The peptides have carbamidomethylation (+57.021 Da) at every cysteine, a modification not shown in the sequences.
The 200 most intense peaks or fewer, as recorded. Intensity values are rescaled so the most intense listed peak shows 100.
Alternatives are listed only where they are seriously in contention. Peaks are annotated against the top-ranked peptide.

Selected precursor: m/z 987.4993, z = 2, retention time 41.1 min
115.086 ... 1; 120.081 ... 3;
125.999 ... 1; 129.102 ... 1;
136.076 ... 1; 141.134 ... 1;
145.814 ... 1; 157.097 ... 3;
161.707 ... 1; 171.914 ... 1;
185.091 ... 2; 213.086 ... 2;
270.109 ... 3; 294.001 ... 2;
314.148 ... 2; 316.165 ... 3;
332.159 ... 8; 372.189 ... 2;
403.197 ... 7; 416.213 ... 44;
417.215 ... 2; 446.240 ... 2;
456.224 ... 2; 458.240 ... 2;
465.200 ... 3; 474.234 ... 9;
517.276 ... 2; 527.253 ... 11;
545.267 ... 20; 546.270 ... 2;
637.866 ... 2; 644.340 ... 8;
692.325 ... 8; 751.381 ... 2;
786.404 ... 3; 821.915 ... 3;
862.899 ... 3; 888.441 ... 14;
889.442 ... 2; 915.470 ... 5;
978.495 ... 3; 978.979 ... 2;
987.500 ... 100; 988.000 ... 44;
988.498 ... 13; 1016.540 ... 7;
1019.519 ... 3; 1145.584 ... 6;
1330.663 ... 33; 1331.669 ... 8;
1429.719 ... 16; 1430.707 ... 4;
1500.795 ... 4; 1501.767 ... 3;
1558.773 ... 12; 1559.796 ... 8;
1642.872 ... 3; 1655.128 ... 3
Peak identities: 416.213 is y4 | 692.325 is y6 | 888.441 is y8 | 1016.540 is y9 | 1145.584 is y10 | 1330.663 is y12 | 786.404 is y15²⁺ | 821.915 is y16²⁺ | 185.091 is b2 | 332.159 is b3 | 403.197 is b4 | 474.234 is b5 | 545.267 is b6 | 644.340 is b7 | 1429.719 is b14 | 1558.773 is b15 | 129.102 is y1-H2O | 314.148 is b3-H2O | 456.224 is b5-H2O | 527.253 is b6-H2O | 157.097 is a2 | 446.240 is a5 | 517.276 is a6 | 978.495 is prec-H2O²⁺ | 978.979 is prec-NH3²⁺ | 987.500 is prec²⁺ | 270.109 is int. PGD | 316.165 is int. PFA | 458.240 is int. PFAAA | 120.081 is imm F | 417.215 is y4 iso1 | 546.270 is b6 iso1 | 889.442 is y8 iso1 | 988.000 is prec²⁺ iso1 | 988.498 is prec²⁺ iso2 | 1331.669 is y12 iso1
Plausible peptides:
  SPFAAAVGQEKPVFEPGDK [99%]
PTMs: none | Mass error: -2.7 ppm | Backbone bonds with an ion: 12 of 18 | Protein match: Protein KRI1 homolog (KRI1, Q8N9T8) | Location: 480-498 | Organism: Homo sapiens

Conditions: The specimen is from Homo sapiens. Digestion: trypsin. Which fragmentation method? HCD.